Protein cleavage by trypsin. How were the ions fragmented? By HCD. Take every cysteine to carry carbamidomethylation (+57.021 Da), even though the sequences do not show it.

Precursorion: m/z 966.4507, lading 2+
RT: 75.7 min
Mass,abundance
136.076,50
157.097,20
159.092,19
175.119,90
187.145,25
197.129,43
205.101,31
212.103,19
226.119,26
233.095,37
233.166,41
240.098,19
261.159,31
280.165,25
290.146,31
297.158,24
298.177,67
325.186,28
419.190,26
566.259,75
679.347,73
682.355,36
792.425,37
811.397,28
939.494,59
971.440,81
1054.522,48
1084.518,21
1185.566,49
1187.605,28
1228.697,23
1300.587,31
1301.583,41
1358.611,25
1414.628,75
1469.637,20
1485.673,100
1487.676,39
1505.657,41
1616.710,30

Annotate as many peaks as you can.
y_1	175.119
a_2	187.145
b_2-H2O	197.129
internal TM-CO	205.101
internal TM	233.095
internal FI-CO	233.166
internal FI	261.159
y_2	290.146
b_3-H2O	298.177
y_3	419.190
y_4	566.259
y_5	679.347
y_6	792.425
y_7	939.494
y_8	1054.522
y_9	1185.566
y_10	1300.587
y_10 iso1	1301.583
y_11	1414.628
y_12	1485.673
y_13	1616.710

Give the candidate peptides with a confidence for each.
LTTMANDMDFIIFEDR, probability 0.99

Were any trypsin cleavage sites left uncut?
None were missed.

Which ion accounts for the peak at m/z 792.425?
m/z 792.425 is y_6: the last 6 residues (IIFEDR), charge 1+.

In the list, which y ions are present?
y1, y2, y3, y4, y5, y6, y7, y8, y9, y10, y11, y12 and y13.

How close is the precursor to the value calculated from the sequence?
The calculated m/z equals 966.4475; accordingly, the error equals +3.3 ppm.